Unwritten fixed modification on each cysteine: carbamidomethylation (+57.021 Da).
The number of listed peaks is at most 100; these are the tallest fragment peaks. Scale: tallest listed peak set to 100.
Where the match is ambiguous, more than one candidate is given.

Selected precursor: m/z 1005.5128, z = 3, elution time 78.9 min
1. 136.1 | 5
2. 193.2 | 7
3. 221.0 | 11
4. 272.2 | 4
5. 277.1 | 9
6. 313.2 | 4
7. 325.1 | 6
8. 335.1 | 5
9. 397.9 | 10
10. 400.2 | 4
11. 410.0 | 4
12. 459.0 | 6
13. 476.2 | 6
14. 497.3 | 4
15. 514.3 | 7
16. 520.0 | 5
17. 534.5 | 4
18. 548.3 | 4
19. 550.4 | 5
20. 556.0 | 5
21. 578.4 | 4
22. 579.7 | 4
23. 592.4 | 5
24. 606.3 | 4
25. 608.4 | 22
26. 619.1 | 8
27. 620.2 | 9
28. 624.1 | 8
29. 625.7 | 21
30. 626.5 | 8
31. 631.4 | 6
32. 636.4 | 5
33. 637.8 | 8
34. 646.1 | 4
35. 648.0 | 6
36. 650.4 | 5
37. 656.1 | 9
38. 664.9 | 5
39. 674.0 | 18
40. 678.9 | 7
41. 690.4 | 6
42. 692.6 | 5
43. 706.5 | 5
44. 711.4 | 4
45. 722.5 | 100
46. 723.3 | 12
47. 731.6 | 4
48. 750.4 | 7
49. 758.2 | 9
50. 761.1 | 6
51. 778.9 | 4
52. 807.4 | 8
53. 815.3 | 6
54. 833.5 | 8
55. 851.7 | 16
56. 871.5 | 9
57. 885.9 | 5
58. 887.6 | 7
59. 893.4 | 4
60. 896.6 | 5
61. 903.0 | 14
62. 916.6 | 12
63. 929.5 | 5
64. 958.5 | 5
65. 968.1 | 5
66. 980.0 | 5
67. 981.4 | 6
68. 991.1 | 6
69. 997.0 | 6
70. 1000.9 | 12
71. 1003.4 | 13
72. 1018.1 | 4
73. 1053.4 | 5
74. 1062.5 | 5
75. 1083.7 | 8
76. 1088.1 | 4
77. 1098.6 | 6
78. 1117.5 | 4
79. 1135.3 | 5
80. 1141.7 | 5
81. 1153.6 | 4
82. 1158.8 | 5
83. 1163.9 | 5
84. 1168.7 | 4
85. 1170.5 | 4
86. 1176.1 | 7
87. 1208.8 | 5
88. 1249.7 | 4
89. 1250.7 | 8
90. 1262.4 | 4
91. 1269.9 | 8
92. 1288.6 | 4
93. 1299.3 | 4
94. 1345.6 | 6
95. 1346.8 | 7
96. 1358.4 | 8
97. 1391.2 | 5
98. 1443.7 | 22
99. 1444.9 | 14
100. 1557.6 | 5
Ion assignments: y13 at 1249.7; y13++ at 625.7; y14++ +P at 674.0; y15 +P at 1443.7; y15++ at 722.5; y16++ +L at 778.9; y24++ at 1168.7; b2 +GY at 221.0; b5 +LSE at 550.4; b7 +EA at 750.4; b10 +TPN at 1062.5; b13 +LVA at 1345.6; a2 at 193.2; imm Y at 136.1; y15 isotope at 1444.9
Leading candidate: GYLSEEATPNLVAILPPPPAGHSAAEAADR (90%)
Modifications: none; Elemental formula: C133H208N36O44; Calculated mass: 3013.5145 Da; Precursor error: +0.7 ppm; Matched intensity: 30%; Backbone bonds with an ion: 10 of 29; Precursor neutral mass: 3013.517 Da; Stretches of unproven order: G1-Y2, L3-E5, T8-N10, L11-A13, P18-R30

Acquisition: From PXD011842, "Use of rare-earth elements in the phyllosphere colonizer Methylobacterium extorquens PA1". The sample originates from Methylorubrum extorquens PA1. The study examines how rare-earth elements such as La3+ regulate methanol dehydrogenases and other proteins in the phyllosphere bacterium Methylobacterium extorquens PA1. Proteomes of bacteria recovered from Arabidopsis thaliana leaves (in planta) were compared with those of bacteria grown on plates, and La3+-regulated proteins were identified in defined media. Recorded for this sample: strain: PA1; material: bacterial cells. The protease used was trypsin. The instrument in this experiment was Orbitrap Fusion; ions were fragmented by HCD. Low-resolution MS/MS; allow 0.5 m/z on fragment masses.